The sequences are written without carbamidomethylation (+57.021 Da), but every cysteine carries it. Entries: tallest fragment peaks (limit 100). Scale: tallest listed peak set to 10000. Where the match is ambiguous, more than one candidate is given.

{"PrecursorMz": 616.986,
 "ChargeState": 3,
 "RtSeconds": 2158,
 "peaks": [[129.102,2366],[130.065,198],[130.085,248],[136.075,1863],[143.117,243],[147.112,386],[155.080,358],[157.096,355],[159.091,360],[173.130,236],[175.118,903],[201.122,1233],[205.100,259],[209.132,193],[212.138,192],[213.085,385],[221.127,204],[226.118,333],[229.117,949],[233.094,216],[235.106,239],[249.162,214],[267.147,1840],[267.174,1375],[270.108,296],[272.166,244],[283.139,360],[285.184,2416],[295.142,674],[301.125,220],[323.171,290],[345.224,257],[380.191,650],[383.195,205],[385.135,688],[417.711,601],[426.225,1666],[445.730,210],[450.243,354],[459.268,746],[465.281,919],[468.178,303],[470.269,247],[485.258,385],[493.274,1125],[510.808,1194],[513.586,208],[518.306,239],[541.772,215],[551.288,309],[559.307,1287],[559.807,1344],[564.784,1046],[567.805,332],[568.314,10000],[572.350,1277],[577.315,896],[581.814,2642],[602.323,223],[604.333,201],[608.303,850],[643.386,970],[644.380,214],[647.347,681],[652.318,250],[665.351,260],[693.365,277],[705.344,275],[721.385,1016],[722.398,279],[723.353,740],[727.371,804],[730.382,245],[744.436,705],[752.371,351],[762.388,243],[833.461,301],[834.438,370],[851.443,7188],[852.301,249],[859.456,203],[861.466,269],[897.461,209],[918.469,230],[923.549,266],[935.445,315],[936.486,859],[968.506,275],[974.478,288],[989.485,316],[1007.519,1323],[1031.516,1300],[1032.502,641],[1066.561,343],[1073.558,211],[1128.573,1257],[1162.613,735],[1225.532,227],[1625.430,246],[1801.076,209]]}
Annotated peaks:
* 175.118 = y1
* 345.224 = y3
* 459.268 = y4
* 572.350 = y5
* 643.386 = y6
* 744.436 = y7
* 859.456 = y8
* 974.478 = y9
* 1031.516 = y10
* 1128.573 = y11
* 564.784 = y11++
* 762.388 = y15++
* 229.117 = b2
* 551.288 = b5
* 608.303 = b6
* 721.385 = b7
* 705.344 = y14-NH3++
* 201.122 = a2
Leading candidate: VEPPQGIPGDDTALNGIR 99%
PTMs: none
Explained intensity: 18%
Bonds covered: 14 of 17
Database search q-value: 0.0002
From protein: Vitelline membrane outer layer protein 1 homolog (VMO1, Q7Z5L0)
Residues: 66-83
Protein's organism: Homo sapiens
Neutral mass: 1847.936 Da
Order not fixed by the main ion series: V1-E2, P4-Q5, G16-I17

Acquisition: Sample source (organism): Homo sapiens. Sample conditions: material: urine; time: within 72 hours of birth; extract: MStern Blotting tryptic digest. The sample was digested using trypsin. Spectra were recorded on Q Exactive using HCD fragmentation.